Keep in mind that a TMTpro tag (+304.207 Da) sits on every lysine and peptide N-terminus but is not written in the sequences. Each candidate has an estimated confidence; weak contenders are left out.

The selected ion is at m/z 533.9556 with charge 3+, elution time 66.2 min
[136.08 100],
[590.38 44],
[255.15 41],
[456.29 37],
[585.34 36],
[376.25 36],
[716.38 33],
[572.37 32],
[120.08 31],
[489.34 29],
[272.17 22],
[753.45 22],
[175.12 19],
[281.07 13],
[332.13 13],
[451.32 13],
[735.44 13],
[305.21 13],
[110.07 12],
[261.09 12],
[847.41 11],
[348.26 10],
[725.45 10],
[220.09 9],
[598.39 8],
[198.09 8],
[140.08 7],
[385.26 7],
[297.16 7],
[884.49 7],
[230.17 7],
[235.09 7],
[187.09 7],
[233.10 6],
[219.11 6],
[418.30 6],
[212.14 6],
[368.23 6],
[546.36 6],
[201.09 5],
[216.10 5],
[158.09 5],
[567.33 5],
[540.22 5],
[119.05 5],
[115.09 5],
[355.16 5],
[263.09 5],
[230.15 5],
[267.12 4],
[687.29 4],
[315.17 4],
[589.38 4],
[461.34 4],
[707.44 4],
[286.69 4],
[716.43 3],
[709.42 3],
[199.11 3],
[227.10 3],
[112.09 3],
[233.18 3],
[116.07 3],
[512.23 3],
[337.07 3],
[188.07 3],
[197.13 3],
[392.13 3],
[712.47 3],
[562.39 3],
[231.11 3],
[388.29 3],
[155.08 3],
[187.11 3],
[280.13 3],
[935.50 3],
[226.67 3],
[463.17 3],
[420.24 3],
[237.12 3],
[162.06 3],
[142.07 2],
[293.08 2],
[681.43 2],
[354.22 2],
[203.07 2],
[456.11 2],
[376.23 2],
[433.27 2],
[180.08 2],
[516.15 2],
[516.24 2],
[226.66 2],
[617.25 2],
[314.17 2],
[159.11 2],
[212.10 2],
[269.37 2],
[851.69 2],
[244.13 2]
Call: ALTYMMEALPR - 99%
Share of listed intensity explained: 67%; Bond coverage: 10 of 10; Source protein: E3 ubiquitin-protein ligase TRIP12 (TRIP12, Q14669); Residues: 504-514; Species: Homo sapiens
What each peak is: 136.08 = immonium Y | 590.38 = b3 | 255.15 = y2-NH3 | 456.29 = y4 | 585.34 = y5 | 376.25 = b1 | 716.38 = y6 | 572.37 = b3-H2O | 489.34 = b2 | 272.17 = y2 | 753.45 = b4 | 175.12 = y1 | 332.13 = int MEA | 735.44 = b4-H2O | 305.21 = whole tag | 261.09 = int ME | 847.41 = y7 | 348.26 = a1 | 725.45 = a4 | 385.26 = y3 | 884.49 = b5 | 235.09 = int MM-CO | 233.10 = int ME-CO | 368.23 = y3-NH3 | 201.09 = int EA | 158.09 = y1-NH3 | 567.33 = y5-H2O | 263.09 = int MM | 461.34 = a2 | 112.09 = immonium R-NH3 | 392.13 = int MME | 562.39 = a3 | 463.17 = int MMEA | 314.17 = int EAL

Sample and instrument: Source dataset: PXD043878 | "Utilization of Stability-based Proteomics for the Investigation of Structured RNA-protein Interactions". Organism of origin: Homo sapiens. LNCaP nuclear lysates treated with RNA ligands; SPROX, TPP or triple helix pulldown; iFASP digestion, TMT 16-plex labelling, offline C18 cleanup; LC-MS/MS on Orbitrap Exploris 480. Conditions of this sample: strain: LNCaP; material: nuclear lysate. Digest: trypsin. The measurements used Orbitrap Exploris 480 as the mass spectrometer and HCD for fragmentation.